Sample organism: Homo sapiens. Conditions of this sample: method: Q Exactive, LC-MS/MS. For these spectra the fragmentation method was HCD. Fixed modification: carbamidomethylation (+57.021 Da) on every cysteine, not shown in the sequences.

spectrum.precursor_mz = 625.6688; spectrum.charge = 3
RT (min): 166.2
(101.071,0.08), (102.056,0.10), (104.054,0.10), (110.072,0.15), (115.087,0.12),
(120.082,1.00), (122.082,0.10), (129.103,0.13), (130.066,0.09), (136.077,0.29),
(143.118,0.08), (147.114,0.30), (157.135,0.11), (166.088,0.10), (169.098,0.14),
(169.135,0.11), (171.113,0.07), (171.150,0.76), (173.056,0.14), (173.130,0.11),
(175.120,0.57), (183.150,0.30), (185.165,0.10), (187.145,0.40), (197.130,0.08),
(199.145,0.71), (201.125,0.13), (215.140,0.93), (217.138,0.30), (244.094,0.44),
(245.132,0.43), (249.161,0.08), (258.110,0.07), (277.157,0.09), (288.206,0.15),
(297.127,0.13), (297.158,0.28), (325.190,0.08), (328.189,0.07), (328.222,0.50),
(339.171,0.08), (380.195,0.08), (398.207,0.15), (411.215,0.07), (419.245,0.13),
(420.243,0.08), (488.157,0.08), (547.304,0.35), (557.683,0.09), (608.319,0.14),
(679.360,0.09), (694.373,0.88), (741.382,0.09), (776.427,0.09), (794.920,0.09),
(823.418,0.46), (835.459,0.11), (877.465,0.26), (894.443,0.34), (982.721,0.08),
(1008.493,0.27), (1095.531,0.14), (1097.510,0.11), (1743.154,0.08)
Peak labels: 175.120 is y1 +R; 288.206 is y2 +L; 419.245 is y3 +M; 547.304 is y4 +Q; 694.373 is y5 +F; 823.418 is y6 +E; 1008.493 is y8 +NA; 1095.531 is y9 +S; 199.145 is b2 +VV; 171.150 is a2; 143.118 is internal VA-CO; 169.098 is internal AP; 171.113 is internal VA; 173.130 is internal LS-CO; 187.145 is internal TL-CO; 197.130 is internal TL-H2O; 201.125 is internal LS; 215.140 is internal TL; 217.138 is internal ML-CO; 245.132 is internal ML; 297.158 is internal PAQ; 398.207 is internal PAQT; 101.071 is imm(Q); 102.056 is imm(E); 104.054 is imm(M); 120.082 is imm(F)
Best candidate: VVAPAQTLSNAEFQMLR (confidence 99%)
Monoisotopic mass: 1873.9720 Da; Share of listed intensity explained: 62%; Bonds covered: 9 of 16; Source protein: Carbamoyl-phosphate synthase [ammonia], mitochondrial (CPS1, P31327); Position in protein: 665-681; Protein's organism: Homo sapiens; Observed mass: 1873.985 Da; Residues whose order the peaks leave open: A3-L8, N10-A11